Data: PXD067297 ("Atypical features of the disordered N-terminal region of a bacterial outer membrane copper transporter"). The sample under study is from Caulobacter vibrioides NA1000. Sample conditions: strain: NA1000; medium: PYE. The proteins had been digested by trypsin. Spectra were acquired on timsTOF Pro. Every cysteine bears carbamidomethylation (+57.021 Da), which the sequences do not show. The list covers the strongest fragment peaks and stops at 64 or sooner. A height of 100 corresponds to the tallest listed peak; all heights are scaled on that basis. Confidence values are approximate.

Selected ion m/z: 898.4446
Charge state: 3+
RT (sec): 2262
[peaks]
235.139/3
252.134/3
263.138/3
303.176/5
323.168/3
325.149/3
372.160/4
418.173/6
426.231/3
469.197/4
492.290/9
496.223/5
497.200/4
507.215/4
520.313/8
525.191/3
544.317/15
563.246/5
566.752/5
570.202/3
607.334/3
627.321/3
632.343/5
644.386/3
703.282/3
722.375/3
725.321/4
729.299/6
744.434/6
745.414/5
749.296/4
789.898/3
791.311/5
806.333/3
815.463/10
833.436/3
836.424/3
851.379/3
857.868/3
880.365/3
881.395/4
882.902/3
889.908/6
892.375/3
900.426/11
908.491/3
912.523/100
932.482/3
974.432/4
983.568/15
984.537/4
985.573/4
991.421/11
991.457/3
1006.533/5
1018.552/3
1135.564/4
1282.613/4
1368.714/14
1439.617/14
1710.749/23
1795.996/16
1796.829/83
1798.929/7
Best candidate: YVADNADEIGTQYGNVAPATVGAIQR
How sure: fairly confident, 90%
Also possible: none close
Monoisotopic mass: 2692.3093 Da
Mass error: +1.0 ppm
Explained intensity: 41%
Source protein: HerA helicase-related ATPase (CCNA_00088, A0A0H3C2P9)
Residues: 163-188
Precursor neutral mass: 2692.312 Da
Residues the ladder does not order: Y1-V2, A3-N5, A6-D7, G10-V16, T20-V21, G22-I24, Q25-R26
Identified fragments:
y2: 303.176
y5: 544.317
y7: 744.434
y8: 815.463
y9: 912.523
y10: 983.568
y10^2+: 492.290
y18^2+: 908.491
b2: 263.138
b5: 563.246
b7: 749.296
b9: 991.421
b16: 1710.749
y18-17: 1798.929
int PATVG: 426.231